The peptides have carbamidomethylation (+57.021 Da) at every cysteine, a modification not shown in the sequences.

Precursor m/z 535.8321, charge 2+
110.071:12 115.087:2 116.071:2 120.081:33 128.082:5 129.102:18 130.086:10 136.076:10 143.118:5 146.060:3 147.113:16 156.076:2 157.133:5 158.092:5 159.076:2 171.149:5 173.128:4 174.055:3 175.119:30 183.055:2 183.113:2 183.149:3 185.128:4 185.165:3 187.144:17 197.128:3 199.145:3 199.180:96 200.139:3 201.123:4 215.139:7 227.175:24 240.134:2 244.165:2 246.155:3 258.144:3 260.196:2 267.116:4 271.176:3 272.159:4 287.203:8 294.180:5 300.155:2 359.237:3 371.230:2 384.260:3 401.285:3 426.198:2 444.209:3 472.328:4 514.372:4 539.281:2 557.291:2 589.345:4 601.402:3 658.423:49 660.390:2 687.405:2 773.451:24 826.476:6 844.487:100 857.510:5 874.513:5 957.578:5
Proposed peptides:
#1 LIADGSLLLR, almost certain
Modified residues: none; Chemical formula: C48H87N13O14; Precursor mass error: +0.1 ppm; Intensity explained: 63%; Measured neutral mass: 1069.650 Da; Stretches of unproven order: none
Fragment matches: {"int. IA-CO": 157.133, "y1-NH3": 158.092, "int. SL-CO": 173.128, "y1": 175.119, "int. SL-H2O": 183.113, "int. IA": 185.128, "a2": 199.180, "int. SL": 201.123, "b2": 227.175, "int. GSL-H2O": 240.134, "int. GSL": 258.144, "y2-NH3": 271.176, "int. IAD": 300.155, "int. GSLL": 371.230, "y3-NH3": 384.260, "y3": 401.285, "y4": 514.372, "b6-H2O": 539.281, "b6": 557.291, "y5": 601.402, "y6": 658.423, "y7": 773.451, "y8-H2O": 826.476, "y8": 844.487, "y9": 957.578}

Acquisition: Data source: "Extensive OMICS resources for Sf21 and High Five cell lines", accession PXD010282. The study's record names Spodoptera frugiperda and Trichoplusia ni. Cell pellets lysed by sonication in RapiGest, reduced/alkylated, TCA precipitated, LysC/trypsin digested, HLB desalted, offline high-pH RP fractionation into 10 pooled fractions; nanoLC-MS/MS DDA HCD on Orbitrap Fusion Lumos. Digestion was done with trypsin. Note that fragments of known charge are reported as if singly charged.